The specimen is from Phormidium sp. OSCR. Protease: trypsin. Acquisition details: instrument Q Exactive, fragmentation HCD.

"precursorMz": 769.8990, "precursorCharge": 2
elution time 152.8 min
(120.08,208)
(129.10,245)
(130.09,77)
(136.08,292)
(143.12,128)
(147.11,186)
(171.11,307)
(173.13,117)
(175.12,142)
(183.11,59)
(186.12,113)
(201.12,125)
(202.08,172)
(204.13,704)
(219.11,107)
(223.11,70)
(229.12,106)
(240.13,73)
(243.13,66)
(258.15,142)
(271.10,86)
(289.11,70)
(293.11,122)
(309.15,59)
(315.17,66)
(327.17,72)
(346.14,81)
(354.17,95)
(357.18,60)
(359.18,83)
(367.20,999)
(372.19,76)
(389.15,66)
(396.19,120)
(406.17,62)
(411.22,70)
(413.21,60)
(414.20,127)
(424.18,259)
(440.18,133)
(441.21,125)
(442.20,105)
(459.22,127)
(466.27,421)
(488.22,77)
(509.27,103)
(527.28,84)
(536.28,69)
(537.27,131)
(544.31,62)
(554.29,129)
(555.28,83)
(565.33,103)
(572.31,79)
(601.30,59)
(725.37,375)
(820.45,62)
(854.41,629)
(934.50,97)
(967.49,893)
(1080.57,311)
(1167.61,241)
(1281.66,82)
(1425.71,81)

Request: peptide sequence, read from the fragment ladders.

Charge 2+ and m/z 769.8990 put the neutral mass of the precursor at 1537.783 Da.

Beginning at water plus a proton (19.018), read the y ions from the C-terminus:
y1 147.11: +128.09 = K
y2 204.13: +57.02 = G
y3 367.20: +163.07 = Y
y4 466.27: +99.07 = V
y5 565.33: +99.06 = V
y6 725.37: +160.04 = C(+57.02)
y7 854.41: +129.04 = E
y8 967.49: +113.08 = L/I
y9 1080.57: +113.08 = L/I
y10 1167.61: +87.04 = S
y11 1281.66: +114.05 = N
y13 1425.71: +144.05 = a mass that would fit G + S
The last y ion falls 113.08 short of MH+, which corresponds to L/I

Here is the b series, read from the N-terminus and starting from a proton (1.007):
b2 171.11: +170.10 = a mass that would fit A + V, or G + L/I
b3 258.15: +87.04 = S
b4 372.19: +114.04 = N
b5 459.22: +87.03 = S
b6 572.31: +113.09 = L/I

Joining the ladders at b 171.11 and y 1425.71: 57.02 = G

The match is LGSNSLLEC(cam)VVYGK (calculated mass 1537.781 Da). Caveat: nothing in these steps tells L from I.

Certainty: 0.99
Explained peaks: 147.11: y1, 204.13: y2, 367.20: y3, 466.27: y4, 565.33: y5, 725.37: y6, 854.41: y7, 967.49: y8, 1080.57: y9, 1167.61: y10, 1281.66: y11, 1425.71: y13, 171.11: b2, 258.15: b3, 372.19: b4, 459.22: b5, 572.31: b6, 129.10: y1-H2O, 130.09: y1-NH3, 186.12: y2-H2O, 240.13: b3-H2O, 354.17: b4-H2O, 441.21: b5-H2O, 442.20: b5-NH3, 554.29: b6-H2O, 555.28: b6-NH3, 143.12: a2, 544.31: a6, 173.13: int(SL-CO), 183.11: int(SL-H2O), 201.12: int(SL), 202.08: int(SN), 243.13: int(LE), 271.10: int(SNS-H2O), 289.11: int(SNS), 315.17: int(NSL), 346.14: int(GSNS), 359.18: int(C(cam)VV), 389.15: int(EC(cam)V), 488.22: int(EC(cam)VV), 136.08: imm(Y)